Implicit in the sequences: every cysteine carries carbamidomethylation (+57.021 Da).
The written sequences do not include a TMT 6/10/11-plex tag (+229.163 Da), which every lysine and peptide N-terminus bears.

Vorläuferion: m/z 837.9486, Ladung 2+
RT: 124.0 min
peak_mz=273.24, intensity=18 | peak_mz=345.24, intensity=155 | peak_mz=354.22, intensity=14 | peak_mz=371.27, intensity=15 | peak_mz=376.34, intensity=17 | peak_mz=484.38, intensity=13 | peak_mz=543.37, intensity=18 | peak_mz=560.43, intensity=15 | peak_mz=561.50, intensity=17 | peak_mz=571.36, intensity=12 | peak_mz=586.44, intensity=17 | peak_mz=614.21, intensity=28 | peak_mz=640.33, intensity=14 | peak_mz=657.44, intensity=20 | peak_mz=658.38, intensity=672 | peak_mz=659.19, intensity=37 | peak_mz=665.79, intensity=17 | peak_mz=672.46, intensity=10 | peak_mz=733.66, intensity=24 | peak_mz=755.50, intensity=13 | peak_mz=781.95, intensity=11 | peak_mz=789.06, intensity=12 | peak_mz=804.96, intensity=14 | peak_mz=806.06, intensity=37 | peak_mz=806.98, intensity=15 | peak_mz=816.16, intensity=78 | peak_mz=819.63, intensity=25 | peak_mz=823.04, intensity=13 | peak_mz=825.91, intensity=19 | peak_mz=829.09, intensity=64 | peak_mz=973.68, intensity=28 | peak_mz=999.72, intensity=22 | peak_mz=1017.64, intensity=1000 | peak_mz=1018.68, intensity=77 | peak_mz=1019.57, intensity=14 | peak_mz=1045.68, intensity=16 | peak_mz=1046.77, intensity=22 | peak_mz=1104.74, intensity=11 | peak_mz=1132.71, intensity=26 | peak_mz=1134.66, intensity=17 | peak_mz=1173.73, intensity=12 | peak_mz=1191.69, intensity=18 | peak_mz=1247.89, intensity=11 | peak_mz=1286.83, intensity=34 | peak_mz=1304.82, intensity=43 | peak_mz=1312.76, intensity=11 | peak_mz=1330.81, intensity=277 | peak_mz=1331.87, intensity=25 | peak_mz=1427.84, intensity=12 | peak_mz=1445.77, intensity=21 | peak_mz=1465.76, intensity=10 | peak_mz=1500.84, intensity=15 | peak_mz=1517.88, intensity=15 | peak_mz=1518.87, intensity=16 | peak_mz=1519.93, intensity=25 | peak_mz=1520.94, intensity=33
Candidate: DPTDPTFTSLPVR
Estimated probability: 99%
Modifications: only the fixed ones | Chemical formula: C72[13C]4H120N17[15N]O24 | Calculated monoisotopic mass: 1673.8827 Da | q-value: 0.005 | From protein: Embigin (Emb, P21995) | Measured neutral mass: 1673.883 Da | Peptide ends: one end was not made by the enzyme
Peaks accounted for: 345.24 b1, 484.38 y4, 658.38 b4, 659.19 b4 13C, 819.63 y7, 829.09 parent-18^2, 999.72 y9-18, 1017.64 y9, 1018.68 y9 13C, 1132.71 y10, 1191.69 b9, 1286.83 b10-18, 1304.82 b10, 1330.81 y12, 1331.87 y12 13C, 1500.84 b12

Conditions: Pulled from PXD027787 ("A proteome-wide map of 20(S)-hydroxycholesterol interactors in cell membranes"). The sample was taken from Mus musculus. Sample conditions: strain: NIH3T3; material: cell lysate; extract: biotinylated 20(S)-hydroxycholesterol probe pulldown; method: TMT10plex labelling, real-time search. Protease for the digest: trypsin. The fragmentation method was CID. The fragment scans are low resolution (about ±0.5 m/z).